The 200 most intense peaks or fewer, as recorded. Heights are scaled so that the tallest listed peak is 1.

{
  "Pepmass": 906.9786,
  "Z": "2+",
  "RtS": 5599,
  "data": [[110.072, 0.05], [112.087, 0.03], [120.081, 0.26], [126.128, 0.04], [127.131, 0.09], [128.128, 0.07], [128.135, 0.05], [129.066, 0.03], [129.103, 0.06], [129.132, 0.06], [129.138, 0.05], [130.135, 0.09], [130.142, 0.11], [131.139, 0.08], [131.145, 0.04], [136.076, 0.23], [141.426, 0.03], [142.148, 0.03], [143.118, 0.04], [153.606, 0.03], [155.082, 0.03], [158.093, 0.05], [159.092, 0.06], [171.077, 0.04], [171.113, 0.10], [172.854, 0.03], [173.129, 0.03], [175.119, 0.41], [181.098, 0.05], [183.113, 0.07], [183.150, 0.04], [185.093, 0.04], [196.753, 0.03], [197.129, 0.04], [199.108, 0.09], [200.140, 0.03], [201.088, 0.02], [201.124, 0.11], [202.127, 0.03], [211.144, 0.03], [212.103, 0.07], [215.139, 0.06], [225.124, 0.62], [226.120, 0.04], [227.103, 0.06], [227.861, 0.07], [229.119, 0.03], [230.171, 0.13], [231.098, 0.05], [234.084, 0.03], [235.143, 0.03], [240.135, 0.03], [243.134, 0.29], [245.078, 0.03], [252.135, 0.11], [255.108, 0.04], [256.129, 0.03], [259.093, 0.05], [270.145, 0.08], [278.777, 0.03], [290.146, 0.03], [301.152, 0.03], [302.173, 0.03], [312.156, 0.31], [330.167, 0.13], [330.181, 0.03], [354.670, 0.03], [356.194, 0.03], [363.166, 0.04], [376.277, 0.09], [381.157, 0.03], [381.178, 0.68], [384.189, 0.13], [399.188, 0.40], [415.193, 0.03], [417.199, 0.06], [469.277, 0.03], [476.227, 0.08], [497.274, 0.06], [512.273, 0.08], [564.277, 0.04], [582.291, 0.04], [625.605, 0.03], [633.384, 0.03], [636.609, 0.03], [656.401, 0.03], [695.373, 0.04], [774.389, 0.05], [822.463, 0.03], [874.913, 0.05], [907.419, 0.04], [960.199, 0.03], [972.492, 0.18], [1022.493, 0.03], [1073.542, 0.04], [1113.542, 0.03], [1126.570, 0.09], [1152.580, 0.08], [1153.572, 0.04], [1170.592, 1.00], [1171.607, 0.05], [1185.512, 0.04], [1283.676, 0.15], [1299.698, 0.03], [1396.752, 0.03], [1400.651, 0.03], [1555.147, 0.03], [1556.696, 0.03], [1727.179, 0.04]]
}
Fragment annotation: y10 (1170.592) | b2-H2O (225.124) | y1 (175.119) | b4-H2O (399.188) | b3-H2O (312.156) | b2 (243.134) | y8 (972.492) | y11 (1283.676) | b3 (330.167) | PTNA internal (384.189) | tag reporter (130.142) | LS internal (201.124) | PT-CO internal (171.113) | tag reporter (130.135) | tag reporter (127.131) | PT internal (199.108) | b5-H2O (512.273) | y10-H2O (1152.580) | y3 (476.227) | tag reporter (131.139) | tag reporter (128.128) | LS-H2O internal (183.113) | tag reporter (129.132) | b4 (417.199) | a2 (215.139) | PTNAI internal (497.274) | Imm-W (159.092) | PT-H2O internal (181.098) | tag reporter (128.135) | y6 (774.389) | y1-NH3 (158.093) | tag reporter (129.138) | tag reporter (126.128) | LP-CO internal (183.150) | y9 (1073.542) | tag reporter (131.145) | PTPTNA internal (582.291) | Imm-R-NH3 (112.087) | LP internal (211.144) | y12 (1396.752) | LS internal isotope (202.127) | a3 (302.173) | LS-CO internal (173.129) | y2 (290.146)
Best hit: [Acetyl]-SLSSLLPTPTNAIWDR
Confidence: confident, 99%
Chemical formula: C81H129N21O26; Precursor error: +0.5 ppm; Explained intensity: 60%; Species: Drosophila melanogaster; Neutral mass: 1811.943 Da

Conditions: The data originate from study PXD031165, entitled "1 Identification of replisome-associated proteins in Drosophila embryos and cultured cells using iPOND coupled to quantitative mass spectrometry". The origin of the sample is Drosophila melanogaster. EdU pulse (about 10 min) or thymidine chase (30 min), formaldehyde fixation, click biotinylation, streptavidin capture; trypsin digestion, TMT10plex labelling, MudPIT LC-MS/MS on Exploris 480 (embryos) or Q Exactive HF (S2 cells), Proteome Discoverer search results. Peptides were produced with trypsin as the protease. Dissociation method: HCD.